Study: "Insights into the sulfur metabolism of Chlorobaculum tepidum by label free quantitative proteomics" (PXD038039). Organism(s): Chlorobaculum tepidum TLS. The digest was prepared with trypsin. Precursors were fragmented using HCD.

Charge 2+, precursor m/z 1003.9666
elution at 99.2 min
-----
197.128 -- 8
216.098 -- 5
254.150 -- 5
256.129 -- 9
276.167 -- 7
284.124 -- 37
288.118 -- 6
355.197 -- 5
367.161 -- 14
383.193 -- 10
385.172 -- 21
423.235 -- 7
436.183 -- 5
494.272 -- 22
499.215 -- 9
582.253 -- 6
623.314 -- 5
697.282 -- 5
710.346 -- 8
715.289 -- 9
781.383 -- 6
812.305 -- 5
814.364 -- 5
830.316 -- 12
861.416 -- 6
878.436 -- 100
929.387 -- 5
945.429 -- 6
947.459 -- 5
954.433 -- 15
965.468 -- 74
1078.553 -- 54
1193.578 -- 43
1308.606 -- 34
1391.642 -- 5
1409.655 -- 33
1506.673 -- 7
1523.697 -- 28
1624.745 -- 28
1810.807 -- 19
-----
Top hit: VPGETNTDDLSPASEAFTR [firm, 99%]
PTMs: none; Elemental formula: C84H131N23O34; Error: -2.1 ppm; Explained intensity: 92%; Bonds covered: 17 of 18
Marked peaks: 197.128 b2, 216.098 internal-TN, 254.150 b3, 256.129 internal-SPA, 276.167 y2, 284.124 internal-PGE, 288.118 internal-GET, 355.197 a4, 383.193 b4, 385.172 internal-PGET, 423.235 y3, 494.272 y4, 499.215 internal-PGETN, 623.314 y5, 710.346 y6, 781.383 y7, 814.364 b8, 861.416 y8-NH3, 878.436 y8, 929.387 b9, 945.429 y18-H2O^2+, 947.459 y9-H2O, 954.433 y18^2+, 965.468 y9, 1078.553 y10, 1193.578 y11, 1308.606 y12, 1391.642 y13-H2O, 1409.655 y13, 1506.673 y14-NH3, 1523.697 y14, 1624.745 y15, 1810.807 y17